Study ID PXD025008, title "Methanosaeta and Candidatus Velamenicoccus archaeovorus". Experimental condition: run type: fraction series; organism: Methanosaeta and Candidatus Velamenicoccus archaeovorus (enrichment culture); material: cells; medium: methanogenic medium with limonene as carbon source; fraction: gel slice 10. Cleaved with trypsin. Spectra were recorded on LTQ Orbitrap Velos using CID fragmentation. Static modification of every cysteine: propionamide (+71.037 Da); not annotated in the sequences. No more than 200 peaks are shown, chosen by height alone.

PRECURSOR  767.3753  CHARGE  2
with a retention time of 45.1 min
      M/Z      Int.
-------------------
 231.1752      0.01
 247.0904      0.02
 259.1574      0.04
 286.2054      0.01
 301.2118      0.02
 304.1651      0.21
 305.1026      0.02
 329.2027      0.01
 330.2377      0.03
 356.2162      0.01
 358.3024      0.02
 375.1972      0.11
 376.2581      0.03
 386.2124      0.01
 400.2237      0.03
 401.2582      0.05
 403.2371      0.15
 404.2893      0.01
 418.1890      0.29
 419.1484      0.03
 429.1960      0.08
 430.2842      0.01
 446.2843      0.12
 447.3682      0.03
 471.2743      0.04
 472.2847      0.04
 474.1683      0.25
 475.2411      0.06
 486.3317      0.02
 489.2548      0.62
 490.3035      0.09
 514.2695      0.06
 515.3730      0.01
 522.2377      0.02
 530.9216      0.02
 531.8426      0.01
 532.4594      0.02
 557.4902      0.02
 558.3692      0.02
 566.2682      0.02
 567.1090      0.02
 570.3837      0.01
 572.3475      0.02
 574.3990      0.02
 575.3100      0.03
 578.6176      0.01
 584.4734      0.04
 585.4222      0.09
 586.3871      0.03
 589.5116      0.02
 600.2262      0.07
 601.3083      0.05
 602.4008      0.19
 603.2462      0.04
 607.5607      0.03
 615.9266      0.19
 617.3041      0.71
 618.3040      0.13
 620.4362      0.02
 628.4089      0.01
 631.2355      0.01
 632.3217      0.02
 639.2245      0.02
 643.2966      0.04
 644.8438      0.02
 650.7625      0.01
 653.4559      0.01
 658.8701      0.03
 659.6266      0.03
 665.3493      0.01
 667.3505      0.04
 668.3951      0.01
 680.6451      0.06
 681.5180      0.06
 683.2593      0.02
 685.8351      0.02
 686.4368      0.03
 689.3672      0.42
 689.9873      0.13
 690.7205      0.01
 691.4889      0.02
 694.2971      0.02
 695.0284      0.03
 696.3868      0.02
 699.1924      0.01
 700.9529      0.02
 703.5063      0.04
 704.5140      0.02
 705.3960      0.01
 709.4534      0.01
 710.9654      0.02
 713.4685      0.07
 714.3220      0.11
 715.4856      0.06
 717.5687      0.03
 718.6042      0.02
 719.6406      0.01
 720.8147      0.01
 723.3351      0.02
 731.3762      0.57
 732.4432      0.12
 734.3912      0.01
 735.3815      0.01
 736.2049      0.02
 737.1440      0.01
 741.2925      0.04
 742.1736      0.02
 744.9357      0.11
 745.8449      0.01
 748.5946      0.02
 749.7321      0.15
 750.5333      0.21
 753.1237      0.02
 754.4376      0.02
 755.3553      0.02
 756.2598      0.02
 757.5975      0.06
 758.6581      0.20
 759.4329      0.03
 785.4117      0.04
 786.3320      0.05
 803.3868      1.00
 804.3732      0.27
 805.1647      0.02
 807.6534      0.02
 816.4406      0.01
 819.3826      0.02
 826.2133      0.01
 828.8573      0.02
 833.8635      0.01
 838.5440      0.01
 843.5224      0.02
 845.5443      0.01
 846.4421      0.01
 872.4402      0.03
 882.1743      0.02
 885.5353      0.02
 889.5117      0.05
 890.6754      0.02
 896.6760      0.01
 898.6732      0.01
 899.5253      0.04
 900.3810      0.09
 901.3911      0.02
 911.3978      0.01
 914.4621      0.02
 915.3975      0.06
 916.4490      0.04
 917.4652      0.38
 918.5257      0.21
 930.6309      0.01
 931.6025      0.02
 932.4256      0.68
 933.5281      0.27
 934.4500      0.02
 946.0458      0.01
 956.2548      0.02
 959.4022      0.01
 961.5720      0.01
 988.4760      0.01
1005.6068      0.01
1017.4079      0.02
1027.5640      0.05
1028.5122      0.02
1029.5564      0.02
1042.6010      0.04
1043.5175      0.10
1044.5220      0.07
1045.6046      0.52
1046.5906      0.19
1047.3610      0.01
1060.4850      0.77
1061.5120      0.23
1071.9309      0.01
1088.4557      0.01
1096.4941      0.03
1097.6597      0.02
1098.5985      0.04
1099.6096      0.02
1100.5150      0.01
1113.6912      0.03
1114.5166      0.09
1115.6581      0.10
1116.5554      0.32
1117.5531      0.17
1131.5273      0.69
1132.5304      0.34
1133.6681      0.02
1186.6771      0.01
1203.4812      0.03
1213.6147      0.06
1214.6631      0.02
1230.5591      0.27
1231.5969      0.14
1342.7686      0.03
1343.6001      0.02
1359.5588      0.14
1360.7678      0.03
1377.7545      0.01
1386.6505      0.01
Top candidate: GVFVAQEWQANER (prob. 0.99)
Formula: C68H100N20O21; Mass error: -0.7 ppm; Intensity explained: 43%; Neutral mass: 1532.736 Da
Annotated peaks: y_4 (489.2548); y_5 (617.3041); y_6 (803.3868); y_7 (932.4256); y_8 (1060.4850); y_9 (1131.5273); y_9++ (566.2682); b_3 (304.1651); b_4 (403.2371); b_7 (731.3762); b_8 (917.4652); b_10 (1116.5554); y_7-NH3 (915.3975); y_8-NH3++ (522.2377); y_9-NH3 (1114.5166); y_5 isotope (618.3040); b_10 isotope (1117.5531); y_9 isotope (1132.5304)